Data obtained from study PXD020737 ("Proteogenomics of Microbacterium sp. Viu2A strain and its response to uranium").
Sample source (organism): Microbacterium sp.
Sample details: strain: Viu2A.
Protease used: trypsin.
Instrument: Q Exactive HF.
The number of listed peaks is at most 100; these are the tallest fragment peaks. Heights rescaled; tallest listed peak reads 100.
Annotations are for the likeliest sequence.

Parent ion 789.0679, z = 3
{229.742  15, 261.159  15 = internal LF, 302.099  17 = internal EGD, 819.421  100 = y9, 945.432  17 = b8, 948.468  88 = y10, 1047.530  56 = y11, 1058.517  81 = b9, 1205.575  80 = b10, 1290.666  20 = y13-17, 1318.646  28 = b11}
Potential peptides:
* TNEVERSELFIVEGDSALGTAK [fairly high]
Modified residues: none
Elemental formula: C101H165N27O38
Calculated monoisotopic mass: 2364.1809 Da
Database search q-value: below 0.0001
Order taken from the database: T1-E8, G14-K22